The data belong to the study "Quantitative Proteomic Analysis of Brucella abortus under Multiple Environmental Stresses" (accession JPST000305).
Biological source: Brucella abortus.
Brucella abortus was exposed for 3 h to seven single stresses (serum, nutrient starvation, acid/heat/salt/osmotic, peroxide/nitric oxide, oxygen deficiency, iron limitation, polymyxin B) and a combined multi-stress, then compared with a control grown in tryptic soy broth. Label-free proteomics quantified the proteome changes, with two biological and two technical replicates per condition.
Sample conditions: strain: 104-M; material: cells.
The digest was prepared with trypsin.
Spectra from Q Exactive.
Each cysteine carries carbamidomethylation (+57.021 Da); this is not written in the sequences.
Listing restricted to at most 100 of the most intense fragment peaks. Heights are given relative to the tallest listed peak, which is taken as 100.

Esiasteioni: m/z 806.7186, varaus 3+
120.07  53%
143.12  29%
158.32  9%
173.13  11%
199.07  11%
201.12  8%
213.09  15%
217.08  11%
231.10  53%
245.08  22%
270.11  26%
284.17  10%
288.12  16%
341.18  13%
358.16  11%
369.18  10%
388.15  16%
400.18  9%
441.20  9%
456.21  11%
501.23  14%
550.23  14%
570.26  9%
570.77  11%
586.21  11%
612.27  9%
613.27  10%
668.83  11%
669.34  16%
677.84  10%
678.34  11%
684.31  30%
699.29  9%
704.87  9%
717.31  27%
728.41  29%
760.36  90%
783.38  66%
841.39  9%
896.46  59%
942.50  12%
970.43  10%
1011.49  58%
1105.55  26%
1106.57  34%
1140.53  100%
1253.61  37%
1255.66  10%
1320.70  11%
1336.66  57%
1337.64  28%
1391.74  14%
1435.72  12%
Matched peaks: y_1+ = 120.07; b_5+ = 570.26; b_6+ = 684.31; b_7+ = 783.38; b_8+ = 896.46; b_9+ = 1011.49; b_10+ = 1140.53; b_10++ = 570.77; b_11+ = 1253.61; b_12++ = 677.84; y_2-H2O+ = 231.10; b_12-H2O+ = 1336.66; b_12-NH3+ = 1337.64; b_12-H2O++ = 668.83; b_13-H2O+ = 1435.72; a_2+ = 143.12; internal-TV-CO = 173.13; internal-SE-H2O = 199.07; internal-TV = 201.12; internal-SE = 217.08; internal-DE = 245.08; internal-ETG-H2O = 270.11; internal-ETG = 288.12; internal-IDE = 358.16; internal-TGDN = 388.15; internal-GDNL = 400.18; b_12-H2O++ isotope = 669.34; b_12++ isotope = 678.34
Top candidate: AVDFHNVIDELTVSETGDNLET [90%]
PTMs: none
Chemical formula: C103H160N26O41
Matched intensity: 65%
Bonds covered: 9 of 21
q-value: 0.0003
From protein: Transcriptional repressor NrdR (nrdR, Q57DY4)
Protein positions: 137-158
Measured neutral mass: 2417.134 Da
Residues whose order the peaks leave open: A1-H5, V13-E21